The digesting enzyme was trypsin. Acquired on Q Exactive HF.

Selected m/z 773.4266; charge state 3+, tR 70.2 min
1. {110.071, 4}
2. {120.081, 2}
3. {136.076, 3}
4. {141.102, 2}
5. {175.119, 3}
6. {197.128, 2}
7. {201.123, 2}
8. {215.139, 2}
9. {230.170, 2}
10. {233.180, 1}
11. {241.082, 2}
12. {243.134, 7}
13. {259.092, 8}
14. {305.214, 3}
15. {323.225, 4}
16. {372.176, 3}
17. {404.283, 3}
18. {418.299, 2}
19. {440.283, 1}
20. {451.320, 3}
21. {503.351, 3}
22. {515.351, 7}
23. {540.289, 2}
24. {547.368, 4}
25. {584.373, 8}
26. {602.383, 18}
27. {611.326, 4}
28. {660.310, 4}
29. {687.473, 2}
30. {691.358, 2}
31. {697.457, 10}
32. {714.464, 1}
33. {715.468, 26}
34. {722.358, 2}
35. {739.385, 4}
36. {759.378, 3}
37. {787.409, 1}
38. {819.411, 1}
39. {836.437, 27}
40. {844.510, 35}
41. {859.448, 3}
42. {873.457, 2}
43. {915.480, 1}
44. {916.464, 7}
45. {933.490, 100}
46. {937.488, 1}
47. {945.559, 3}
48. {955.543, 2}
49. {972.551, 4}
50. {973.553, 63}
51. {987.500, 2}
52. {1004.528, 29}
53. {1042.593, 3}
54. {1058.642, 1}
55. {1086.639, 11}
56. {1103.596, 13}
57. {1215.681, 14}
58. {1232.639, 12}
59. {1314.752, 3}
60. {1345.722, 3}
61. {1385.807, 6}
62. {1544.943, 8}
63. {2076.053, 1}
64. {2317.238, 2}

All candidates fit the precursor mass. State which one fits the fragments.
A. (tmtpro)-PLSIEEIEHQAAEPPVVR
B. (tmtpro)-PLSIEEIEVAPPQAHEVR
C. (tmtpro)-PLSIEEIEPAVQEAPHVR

Choose B, (tmtpro)-PLSIEEIEVAPPQAHEVR. Matched b and y ions by option: 11 for A, 18 for B and 12 for C.

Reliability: 0.99
Peaks accounted for: imm. H = 110.071; y1 = 175.119; internal LS = 201.123; internal IE-CO = 215.139; internal EE-H2O = 241.082; internal IE = 243.134; internal EE = 259.092; whole tag = 305.214; internal IEE = 372.176; b2 = 515.351; y4 = 540.289; b3-H2O = 584.373; b3 = 602.383; y5 = 611.326; internal PPQAHE = 660.310; a4 = 687.473; b4-H2O = 697.457; b4 = 715.468; y6-NH3 = 722.358; y6 = 739.385; y7-NH3 = 819.411; y7 = 836.437; b5 = 844.510; y8-H2O = 915.480; y8-NH3 = 916.464; y8 = 933.490; a6 = 945.559; b6-H2O = 955.543; b6 = 973.553; y9-NH3 = 987.500; y9 = 1004.528; a7 = 1058.642; b7 = 1086.639; y10 = 1103.596; b8 = 1215.681; y11 = 1232.639; b9 = 1314.752; y12 = 1345.722